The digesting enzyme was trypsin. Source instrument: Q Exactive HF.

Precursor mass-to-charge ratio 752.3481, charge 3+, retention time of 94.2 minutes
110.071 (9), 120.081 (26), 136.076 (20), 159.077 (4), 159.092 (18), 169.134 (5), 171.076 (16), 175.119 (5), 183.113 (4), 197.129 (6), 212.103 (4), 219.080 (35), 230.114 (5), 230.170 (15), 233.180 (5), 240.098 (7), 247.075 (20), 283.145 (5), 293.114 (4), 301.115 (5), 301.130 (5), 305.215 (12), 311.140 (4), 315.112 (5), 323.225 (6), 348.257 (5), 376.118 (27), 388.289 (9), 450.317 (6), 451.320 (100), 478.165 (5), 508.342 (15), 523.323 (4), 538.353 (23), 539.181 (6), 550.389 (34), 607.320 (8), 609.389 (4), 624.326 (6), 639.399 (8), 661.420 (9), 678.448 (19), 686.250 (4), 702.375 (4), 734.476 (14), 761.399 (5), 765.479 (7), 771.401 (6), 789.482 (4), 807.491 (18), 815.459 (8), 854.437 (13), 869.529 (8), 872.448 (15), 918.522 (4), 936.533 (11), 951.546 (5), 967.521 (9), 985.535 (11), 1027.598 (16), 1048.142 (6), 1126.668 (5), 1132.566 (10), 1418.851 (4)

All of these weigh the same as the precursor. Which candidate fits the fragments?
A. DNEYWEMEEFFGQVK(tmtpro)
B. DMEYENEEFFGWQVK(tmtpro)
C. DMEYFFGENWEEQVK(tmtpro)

Option C. Matched b and y fragment ions: 3 for A, 6 for B and 9 for C.

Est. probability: 99%
Peak assignments:
y1: 451.320
y2: 550.389
y3: 678.448
y4: 807.491
y5: 936.533
b2: 247.075
b3: 376.118
b4: 539.181
b5: 686.250
y3-NH3: 661.420
y4-H2O: 789.482
y5-H2O: 918.522
a2: 219.080
internal YF-CO: 283.145
internal EY: 293.114
internal GEN: 301.115
internal NW: 301.130
internal YF: 311.140
imm. F: 120.081
imm. Y: 136.076
imm. W: 159.092
intact tag: 305.215